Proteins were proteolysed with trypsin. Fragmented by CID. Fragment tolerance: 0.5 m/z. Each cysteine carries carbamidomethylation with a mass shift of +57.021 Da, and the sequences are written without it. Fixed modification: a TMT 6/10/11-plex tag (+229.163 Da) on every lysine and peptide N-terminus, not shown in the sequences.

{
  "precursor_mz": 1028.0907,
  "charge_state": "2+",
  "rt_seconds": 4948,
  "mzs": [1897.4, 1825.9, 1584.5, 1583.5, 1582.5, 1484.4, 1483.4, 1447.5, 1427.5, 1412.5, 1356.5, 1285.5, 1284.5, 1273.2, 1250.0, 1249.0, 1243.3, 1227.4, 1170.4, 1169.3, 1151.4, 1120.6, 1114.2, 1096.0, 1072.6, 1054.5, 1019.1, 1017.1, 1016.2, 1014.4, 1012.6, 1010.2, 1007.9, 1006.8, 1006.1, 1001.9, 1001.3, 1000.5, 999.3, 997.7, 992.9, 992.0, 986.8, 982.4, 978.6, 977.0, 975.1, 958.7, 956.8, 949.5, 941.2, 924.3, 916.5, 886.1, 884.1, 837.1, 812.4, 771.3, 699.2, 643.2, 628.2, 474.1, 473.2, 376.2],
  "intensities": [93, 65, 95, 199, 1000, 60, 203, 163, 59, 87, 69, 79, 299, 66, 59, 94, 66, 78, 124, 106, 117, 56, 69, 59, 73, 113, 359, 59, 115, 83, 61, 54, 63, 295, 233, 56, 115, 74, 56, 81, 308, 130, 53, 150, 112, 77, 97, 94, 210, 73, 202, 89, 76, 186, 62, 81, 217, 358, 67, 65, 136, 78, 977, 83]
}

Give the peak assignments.
- y1 +K, 376.2
- y2 +P, 473.2
- y4 +AV, 643.2
- y6 +GA, 771.3
- y7 +D, 886.1
- y8 +D, 1001.3
- y9 +L, 1114.2
- y10 +E, 1243.3
- y11 +I, 1356.5
- y12 +A, 1427.5
- b4, 628.2
- b5 +A, 699.2
- b6 +I, 812.4
- b7 +E, 941.2
- b8 +L, 1054.5
- b9 +D, 1169.3
- b10 +D, 1284.5
- b12 +GA, 1412.5
- b13 +A, 1483.4
- b14 +V, 1582.5
- b7-17, 924.3
- b9-18, 1151.4
- prec-18^2, 1019.1
- y2 iso1, 474.1
- b10 iso1, 1285.5
- b13 iso1, 1484.4
- b14 iso1, 1583.5

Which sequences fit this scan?
VGLEAIELDDGAAVPK, probability 99%

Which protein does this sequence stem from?
Synaptic vesicle 2-related protein (Svop, Q8BFT9), residues 43 to 58.

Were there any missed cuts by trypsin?
No missed cleavages.